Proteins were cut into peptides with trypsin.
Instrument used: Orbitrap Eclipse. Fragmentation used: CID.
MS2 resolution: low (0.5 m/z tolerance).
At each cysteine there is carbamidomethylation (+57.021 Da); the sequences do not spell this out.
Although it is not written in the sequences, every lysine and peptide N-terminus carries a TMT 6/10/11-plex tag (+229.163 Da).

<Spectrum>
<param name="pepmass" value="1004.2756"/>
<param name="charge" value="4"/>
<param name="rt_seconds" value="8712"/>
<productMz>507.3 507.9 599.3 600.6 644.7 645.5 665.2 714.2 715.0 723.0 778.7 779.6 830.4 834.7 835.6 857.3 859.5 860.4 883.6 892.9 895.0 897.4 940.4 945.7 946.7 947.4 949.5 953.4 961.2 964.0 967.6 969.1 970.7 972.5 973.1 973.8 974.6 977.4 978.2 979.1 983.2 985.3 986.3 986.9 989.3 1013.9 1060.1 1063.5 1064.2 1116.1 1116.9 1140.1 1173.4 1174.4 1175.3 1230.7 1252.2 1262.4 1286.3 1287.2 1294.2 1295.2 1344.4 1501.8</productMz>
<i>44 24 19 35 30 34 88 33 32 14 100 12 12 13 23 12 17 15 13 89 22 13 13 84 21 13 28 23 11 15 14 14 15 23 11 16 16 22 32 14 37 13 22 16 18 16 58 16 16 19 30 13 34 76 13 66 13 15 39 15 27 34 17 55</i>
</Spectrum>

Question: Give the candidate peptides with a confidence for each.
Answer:
* KVVLDGEEVQIDILDTAGQEDYAAIRDNYFR, 0.99

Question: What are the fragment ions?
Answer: b10^2+ (778.7), b12^2+ (892.9), b8^2+ (665.2), y16^2+ (945.7), b5^2+ (507.3), b7^2+ (600.6), y20^2+ (1173.4), y5 (714.2), y22^2+ (1294.2), y15^2+ (895.0), y4 (599.3), y19^2+ (1116.1), y14^2+ (859.5), b15^2+ (1063.5)

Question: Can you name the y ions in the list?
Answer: y4, y5, y14, y15, y16, y19, y20 and y22.

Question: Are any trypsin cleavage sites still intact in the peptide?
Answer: 2, namely after K1 and R26.

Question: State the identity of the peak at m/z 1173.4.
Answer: Peak at m/z 1173.4, assigned y20^2+: the last 20 residues (DILDTAGQEDYAAIRDNYFR), charge 2+.